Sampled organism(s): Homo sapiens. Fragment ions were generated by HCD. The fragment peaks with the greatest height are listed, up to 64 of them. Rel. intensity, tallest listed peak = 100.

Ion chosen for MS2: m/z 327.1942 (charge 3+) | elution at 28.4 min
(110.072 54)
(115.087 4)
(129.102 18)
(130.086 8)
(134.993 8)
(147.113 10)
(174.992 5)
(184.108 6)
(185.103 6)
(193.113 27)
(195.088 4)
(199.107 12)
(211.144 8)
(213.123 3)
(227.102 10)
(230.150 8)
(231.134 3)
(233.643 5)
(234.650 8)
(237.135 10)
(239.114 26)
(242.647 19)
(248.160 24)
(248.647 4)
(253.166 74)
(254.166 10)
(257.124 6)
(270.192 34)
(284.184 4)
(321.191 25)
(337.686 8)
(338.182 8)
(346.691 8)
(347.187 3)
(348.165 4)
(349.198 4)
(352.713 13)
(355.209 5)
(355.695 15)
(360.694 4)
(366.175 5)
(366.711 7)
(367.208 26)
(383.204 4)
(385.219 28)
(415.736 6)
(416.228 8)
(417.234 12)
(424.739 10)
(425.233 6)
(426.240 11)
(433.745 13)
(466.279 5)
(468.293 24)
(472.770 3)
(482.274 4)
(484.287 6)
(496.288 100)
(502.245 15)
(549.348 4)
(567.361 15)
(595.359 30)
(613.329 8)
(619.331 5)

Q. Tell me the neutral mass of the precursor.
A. Result 978.561 Da; calc: (m/z − 1.00728) × 3.

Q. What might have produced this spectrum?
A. LRPEVHTK (99%)

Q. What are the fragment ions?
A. 110.072 is H immonium, 129.102 is y1-H2O, 130.086 is y1-NH3, 147.113 is y1, 184.108 is y3-H2O^2, 193.113 is y3^2, 199.107 is int. PE-CO, 227.102 is int. PE, 230.150 is y2-H2O, 231.134 is y2-NH3, 233.643 is y4-H2O^2, 237.135 is int. VH, 239.114 is int. HT, 242.647 is y4^2, 248.160 is y2, 248.647 is b4^2, 253.166 is b2-NH3, 270.192 is b2, 321.191 is precursor-H2O^3, 338.182 is int. VHT, 346.691 is y6-H2O^2, 348.165 is int. EVH-H2O, 355.695 is y6^2, 366.175 is int. EVH, 366.711 is b6^2, 367.208 is y3-H2O, 383.204 is int. RPE, 385.219 is y3, 417.234 is b7^2, 424.739 is y7-H2O^2, 425.233 is y7-NH3^2, 433.745 is y7^2, 466.279 is y4-H2O, 468.293 is a4, 482.274 is int. RPEV, 484.287 is y4, 496.288 is b4, 567.361 is a5, 595.359 is b5, 613.329 is y5

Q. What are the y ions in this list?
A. y1, y2, y3, y4, y5, y6 and y7.

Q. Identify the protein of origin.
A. Zinc finger protein 396 (ZNF396, Q96N95), residues 81 to 88 (other genes whose proteins hold it: 2).

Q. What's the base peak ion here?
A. The signal at m/z 496.288 is annotated b4: the first 4 residues (LRPE), charge 1+.

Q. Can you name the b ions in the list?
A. b2, b4, b5, b6 and b7.